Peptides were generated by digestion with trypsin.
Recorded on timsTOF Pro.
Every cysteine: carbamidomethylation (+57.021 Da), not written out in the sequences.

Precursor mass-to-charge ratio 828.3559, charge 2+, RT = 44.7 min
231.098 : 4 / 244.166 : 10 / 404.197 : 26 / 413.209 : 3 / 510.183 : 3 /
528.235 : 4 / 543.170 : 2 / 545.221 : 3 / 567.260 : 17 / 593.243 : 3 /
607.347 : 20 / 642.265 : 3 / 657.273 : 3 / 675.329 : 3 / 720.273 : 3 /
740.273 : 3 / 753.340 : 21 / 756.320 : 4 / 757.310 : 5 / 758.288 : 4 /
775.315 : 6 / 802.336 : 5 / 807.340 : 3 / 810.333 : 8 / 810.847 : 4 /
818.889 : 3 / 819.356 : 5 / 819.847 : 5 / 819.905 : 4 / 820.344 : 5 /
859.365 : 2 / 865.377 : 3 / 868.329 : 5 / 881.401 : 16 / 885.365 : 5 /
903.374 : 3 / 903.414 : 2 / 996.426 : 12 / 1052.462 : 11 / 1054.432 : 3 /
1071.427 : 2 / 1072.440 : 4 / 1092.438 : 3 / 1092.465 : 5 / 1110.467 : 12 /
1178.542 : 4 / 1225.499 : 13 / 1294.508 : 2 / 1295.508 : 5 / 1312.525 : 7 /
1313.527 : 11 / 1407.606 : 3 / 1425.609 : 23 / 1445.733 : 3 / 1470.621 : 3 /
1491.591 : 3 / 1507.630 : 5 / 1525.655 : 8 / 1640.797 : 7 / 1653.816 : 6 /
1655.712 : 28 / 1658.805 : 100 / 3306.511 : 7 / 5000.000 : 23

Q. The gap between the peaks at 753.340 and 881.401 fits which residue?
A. The gap is 128.061, which matches glutamine (Q), residue mass 128.059.

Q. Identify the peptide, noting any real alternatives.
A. ETLSDNDQWYCPK
Confidence: high
Alternatives: nothing close

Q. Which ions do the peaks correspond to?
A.
b2	231.10
y2	244.17
y3	404.20
b4-H2O	413.21
WYC internal	510.18
b5-H2O	528.24
y4	567.26
y5	753.34
b7-H2O	757.31
b7-NH3	758.29
b7	775.32
p-H2O^2	819.36
p-NH3^2	819.85
p-NH3^2 iso1	820.34
y6	881.40
b8-H2O	885.37
b8	903.37
y7	996.43
y8-H2O	1092.47
y8	1110.47
y9	1225.50
y10-H2O	1294.51
y10-NH3	1295.51
y10	1312.53
y10 iso1	1313.53
y11-H2O	1407.61
y11	1425.61
b12-H2O	1491.59
p	1655.71

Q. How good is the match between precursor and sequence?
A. The calculated value is m/z 828.3539, and the resulting error is +2.4 ppm.

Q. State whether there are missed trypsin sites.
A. None.

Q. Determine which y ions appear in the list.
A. y2, y3, y4, y5, y6, y7, y8, y9, y10 and y11.

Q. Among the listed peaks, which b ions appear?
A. b2, b7 and b8.